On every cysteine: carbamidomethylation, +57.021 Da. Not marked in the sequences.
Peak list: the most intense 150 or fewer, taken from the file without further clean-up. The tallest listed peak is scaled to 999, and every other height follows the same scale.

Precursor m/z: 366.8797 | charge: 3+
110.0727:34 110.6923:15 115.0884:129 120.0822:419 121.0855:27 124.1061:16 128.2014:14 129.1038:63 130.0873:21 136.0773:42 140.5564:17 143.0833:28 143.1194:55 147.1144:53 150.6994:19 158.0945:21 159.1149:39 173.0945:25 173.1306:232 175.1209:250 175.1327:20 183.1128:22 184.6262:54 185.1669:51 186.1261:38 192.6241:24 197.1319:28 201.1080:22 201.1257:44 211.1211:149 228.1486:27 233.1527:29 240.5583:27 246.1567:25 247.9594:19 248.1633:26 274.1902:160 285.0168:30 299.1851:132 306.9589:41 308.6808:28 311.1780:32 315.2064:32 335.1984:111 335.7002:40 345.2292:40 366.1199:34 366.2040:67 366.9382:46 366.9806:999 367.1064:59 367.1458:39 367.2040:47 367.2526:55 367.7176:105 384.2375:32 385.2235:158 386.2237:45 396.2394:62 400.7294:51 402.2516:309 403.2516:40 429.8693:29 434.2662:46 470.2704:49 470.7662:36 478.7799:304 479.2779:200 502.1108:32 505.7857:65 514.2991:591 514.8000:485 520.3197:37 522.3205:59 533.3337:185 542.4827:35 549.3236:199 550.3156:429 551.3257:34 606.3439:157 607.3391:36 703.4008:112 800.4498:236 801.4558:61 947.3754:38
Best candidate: AARPPGFQVR
Estimated confidence: 99%
Modifications: none
Calculated monoisotopic mass: 1097.6094 Da
Explained intensity: 58%
Backbone bonds with an ion: 9 of 9
Protein: SLAM family member 8 (SLAMF8, Q9P0V8)
Taxon: Homo sapiens
Stretches of unproven order: none
Labelled peaks: 115.0884 (a2); 120.0822 (imm(F)); 121.0855 (imm(F) iso1); 143.0833 (b2); 158.0945 (y1-17); 175.1209 (y1); 228.1486 (internal AR); 274.1902 (y2); 299.1851 (b3); 384.2375 (y3-18); 385.2235 (y3-17); 386.2237 (y3-17 iso1); 396.2394 (b4); 400.7294 (y7(2+)); 402.2516 (y3); 403.2516 (y3 iso1); 470.2704 (y8-17(2+)); 478.7799 (y8(2+)); 479.2779 (y8(2+) iso1); 505.7857 (y9-17(2+)); 514.2991 (y9(2+)); 514.8000 (y9(2+) iso1); 522.3205 (a6); 549.3236 (y4); 550.3156 (b6); 606.3439 (y5); 703.4008 (y6); 800.4498 (y7); 801.4558 (y7 iso1)

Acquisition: Species: Homo sapiens. Which fragmentation method? HCD.